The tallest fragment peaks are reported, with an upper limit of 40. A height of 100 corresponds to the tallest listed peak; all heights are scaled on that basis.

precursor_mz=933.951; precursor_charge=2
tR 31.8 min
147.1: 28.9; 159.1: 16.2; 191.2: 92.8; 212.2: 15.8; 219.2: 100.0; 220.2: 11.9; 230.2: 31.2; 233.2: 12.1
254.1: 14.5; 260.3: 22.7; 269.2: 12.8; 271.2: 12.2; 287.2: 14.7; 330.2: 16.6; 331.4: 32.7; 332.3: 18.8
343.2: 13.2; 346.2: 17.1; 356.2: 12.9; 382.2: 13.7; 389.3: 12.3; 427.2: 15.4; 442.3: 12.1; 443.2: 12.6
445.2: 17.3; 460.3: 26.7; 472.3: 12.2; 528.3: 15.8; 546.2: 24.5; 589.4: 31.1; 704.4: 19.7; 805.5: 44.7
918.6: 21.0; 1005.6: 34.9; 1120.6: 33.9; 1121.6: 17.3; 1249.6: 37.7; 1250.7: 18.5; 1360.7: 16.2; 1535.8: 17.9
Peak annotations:
ion	m/z
y1	147.1
y2	260.3
y3	331.4
y4	460.3
y5	589.4
y6	704.4
y7	805.5
y8	918.6
y9	1005.6
y10	1120.6
y11	1249.6
y14	1535.8
b2	219.2
b3	332.3
b4	389.3
y4-H2O	442.3
y12-NH3	1360.7
b5-H2O	472.3
a2	191.2
y10 iso1	1121.6
y11 iso1	1250.7
Sequences that fit:
* AFLGTQEDSITDEEAIK, confident
PTMs: none | Elemental formula: C80H127N19O32 | Calculated mass: 1865.8895 Da | Intensity explained: 68% | Bond coverage: 14 of 16 | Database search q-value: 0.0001 | Residues whose order the peaks leave open: A1-F2, T5-Q6

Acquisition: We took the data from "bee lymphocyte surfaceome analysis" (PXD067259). The biological source of the sample is Apis mellifera. Hemolymph hemocytes pelleted, washed with EDTA-DPBS or EDTA-ABC, cell-surface shaving with trypsin 1 h at 37°C, supernatant further digested 16 h, Omix tip cleanup; nano LC (uPAC column) on Orbitrap Exploris 240, 60 min DDA shotgun. Conditions of this sample: material: hemocytes; extract: cell-surface tryptic shaving peptides. Digestion of the proteins employed trypsin. Instrument: Orbitrap Exploris 240 (fragmentation by HCD). Fragment tolerance: 0.5 m/z.